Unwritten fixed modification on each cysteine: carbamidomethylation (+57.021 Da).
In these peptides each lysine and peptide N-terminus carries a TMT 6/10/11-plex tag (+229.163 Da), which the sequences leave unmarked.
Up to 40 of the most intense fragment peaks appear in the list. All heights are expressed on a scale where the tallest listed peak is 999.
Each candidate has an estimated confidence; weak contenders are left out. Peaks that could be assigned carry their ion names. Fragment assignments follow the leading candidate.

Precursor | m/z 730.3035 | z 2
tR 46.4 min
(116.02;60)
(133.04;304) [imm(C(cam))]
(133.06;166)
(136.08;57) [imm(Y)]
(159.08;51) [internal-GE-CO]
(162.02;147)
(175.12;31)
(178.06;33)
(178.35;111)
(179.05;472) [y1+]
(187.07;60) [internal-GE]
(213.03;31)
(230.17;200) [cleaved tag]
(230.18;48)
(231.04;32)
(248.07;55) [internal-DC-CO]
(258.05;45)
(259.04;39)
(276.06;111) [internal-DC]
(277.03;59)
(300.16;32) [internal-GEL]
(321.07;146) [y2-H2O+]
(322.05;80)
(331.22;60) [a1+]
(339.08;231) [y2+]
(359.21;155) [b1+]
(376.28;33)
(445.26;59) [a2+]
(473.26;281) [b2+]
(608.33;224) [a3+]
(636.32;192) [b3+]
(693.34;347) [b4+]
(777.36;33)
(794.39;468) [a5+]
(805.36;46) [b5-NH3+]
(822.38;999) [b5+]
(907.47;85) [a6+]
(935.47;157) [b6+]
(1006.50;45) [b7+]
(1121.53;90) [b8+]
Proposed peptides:
#1 ENYGELADCC: 99%
PTMs: only the fixed ones
Elemental formula: C56[13C]4H91N14[15N]O23S2
Monoisotopic mass: 1458.5958 Da
Share of listed intensity explained: 84%
Cleavages seen: 9 of 9
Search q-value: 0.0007
Source protein: Albumin (Alb, P07724)
Protein positions: 106-115
Species: Mus musculus
Measured neutral mass: 1458.592 Da
Termini: one end was not made by the enzyme

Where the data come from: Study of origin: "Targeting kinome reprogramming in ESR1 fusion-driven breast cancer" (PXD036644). The study's record names Homo sapiens and Mus musculus. The study profiles proteome, phosphoproteome and enriched kinome of estrogen receptor-positive breast cancer patient-derived xenograft tumors, including ESR1 fusion-driven models, to find kinase reprogramming that could be targeted. Tumors were compared in multiplexed TMT experiments with deep fractionation and by targeted kinobead assays. Sample details: material: patient-derived xenograft tumor; clinical group: ER-positive breast cancer; fraction: 04. Proteolysis: trypsin. The fragmentation method was HCD, and the measurements were made on LTQ Orbitrap.